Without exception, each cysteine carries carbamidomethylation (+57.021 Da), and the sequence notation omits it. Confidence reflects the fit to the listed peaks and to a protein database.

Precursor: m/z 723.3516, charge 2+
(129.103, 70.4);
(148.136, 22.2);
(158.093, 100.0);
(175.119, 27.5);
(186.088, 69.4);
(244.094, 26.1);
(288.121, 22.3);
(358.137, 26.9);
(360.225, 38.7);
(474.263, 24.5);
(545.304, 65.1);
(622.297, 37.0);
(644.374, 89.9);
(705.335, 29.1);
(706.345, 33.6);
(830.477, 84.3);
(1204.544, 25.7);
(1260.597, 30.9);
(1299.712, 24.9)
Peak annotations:
m/z 158.093: a2
m/z 644.374: y6
m/z 830.477: y8
m/z 129.103: y1-H2O
m/z 186.088: b2
m/z 545.304: y5
m/z 360.225: y3
m/z 622.297: y12-NH3²⁺
m/z 1260.597: y12
m/z 358.137: b4
m/z 244.094: internal AGD
m/z 474.263: y4
Best hit: NAGDEESVVANNVK (secure, 99%)
Backbone bonds with an ion: 7 of 13
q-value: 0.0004
Stretches of unproven order: N1-A2, G3-D4, S7-V8, N12-K14

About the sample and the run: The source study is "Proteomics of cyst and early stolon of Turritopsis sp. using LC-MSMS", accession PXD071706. Experimental condition: organism: Turritopsis sp; material: early stolon; treatment: mechanical injury. Peptides were generated by digestion with trypsin. Fragmentation by HCD; spectra measured on LTQ Orbitrap.